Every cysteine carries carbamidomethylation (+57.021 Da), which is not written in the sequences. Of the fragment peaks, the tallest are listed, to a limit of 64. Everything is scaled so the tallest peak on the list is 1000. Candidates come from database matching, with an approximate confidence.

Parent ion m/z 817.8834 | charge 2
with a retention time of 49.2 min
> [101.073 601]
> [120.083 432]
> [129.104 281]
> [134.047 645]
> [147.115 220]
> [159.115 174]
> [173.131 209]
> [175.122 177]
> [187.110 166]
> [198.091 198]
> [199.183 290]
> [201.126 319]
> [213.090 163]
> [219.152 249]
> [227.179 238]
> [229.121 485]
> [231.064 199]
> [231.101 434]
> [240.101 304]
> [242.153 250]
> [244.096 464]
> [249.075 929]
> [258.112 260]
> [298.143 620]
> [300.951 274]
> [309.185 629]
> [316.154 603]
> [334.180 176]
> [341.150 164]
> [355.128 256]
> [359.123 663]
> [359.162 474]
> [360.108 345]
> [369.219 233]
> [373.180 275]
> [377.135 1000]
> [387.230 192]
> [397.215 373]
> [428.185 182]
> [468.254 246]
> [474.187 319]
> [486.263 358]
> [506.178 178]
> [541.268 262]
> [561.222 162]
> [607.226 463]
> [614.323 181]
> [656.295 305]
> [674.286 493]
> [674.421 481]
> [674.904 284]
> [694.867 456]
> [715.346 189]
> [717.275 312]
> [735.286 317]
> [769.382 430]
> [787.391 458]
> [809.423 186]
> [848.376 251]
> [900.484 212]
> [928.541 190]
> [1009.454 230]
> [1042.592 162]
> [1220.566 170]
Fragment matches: 134.047: y1, 249.075: y2, 377.135: y3, 506.178: y4, 607.226: y5, 735.286: y6, 848.376: y7, 229.121: b2, 316.154: b3, 787.391: b8, 900.484: b9, 231.064: y2-18, 359.123: y3-18, 360.108: y3-17, 717.275: y6-18, 298.143: b3-18, 397.215: b4-18, 541.268: b6-18, 656.295: b7-18, 769.382: b8-18, 201.126: a2, 159.115: int. SV-28, 187.110: int. SV, 199.183: int. IL-28, 213.090: int. TE-18, 227.179: int. IL, 231.101: int. TE, 240.101: int. EQ-18, 242.153: int. LQ, 244.096: int. QD, 258.112: int. EQ, 341.150: int. QTE-18, 359.162: int. QTE, 474.187: int. TEQD, 101.073: immonium Q
Plausible peptides:
* IDSVSGDILQTEQDD (confident)
Modifications: none
Molecular formula: C66H107N17O31
Calculated mass: 1633.7319 Da
Bonds covered: 9 of 14
Protein match: PepSY domain-containing protein (RAK27_13090, A0AAW9JVG5)
Measured neutral mass: 1633.752 Da
Order not shown by the fragments: I1-D2, V4-I8

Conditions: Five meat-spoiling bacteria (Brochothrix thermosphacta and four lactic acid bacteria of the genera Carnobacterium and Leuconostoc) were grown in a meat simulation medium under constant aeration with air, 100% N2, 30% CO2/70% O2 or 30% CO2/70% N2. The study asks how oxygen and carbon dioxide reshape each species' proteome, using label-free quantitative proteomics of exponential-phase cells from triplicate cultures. Recorded for this sample: material: bacterial cells; medium: meat simulation medium; time: exponential growth phase. Proteins were digested with trypsin. Tandem mass spectra were obtained on Q Exactive HF-X by means of HCD fragmentation.